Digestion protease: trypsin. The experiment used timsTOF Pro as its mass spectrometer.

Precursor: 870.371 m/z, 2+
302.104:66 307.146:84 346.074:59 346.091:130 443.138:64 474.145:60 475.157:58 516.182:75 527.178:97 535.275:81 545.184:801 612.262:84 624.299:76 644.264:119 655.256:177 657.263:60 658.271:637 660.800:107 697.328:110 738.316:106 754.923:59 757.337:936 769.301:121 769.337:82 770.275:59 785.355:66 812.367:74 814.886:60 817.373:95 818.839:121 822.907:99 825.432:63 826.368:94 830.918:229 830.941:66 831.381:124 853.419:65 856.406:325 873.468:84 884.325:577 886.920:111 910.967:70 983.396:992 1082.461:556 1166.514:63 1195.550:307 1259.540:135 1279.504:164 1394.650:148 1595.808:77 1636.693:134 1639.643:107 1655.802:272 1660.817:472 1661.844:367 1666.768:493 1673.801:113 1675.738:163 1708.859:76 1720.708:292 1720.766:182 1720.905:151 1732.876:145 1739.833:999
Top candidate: DDDAGALVVDNGSGM(ox)C(cam)K, probability 99%
Modified residues: oxidation on M15 and carbamidomethylation on C16
Matched intensity: 46%
Bonds covered: 9 of 16
Precursor neutral mass: 1738.727 Da
Residues whose order the peaks leave open: A4-G5, G12-M15, C16-K17
Annotation: y9 983.396 | b8 757.337 | b6 545.184 | b7 658.271 | y8 884.325 | y10 1082.461 | b9 856.406 | y11 1195.550 | y6 655.256 | y14 1394.650 | b3 346.091 | y7 769.301 | b6-H2O 527.178 | y2 307.146 | b5 474.145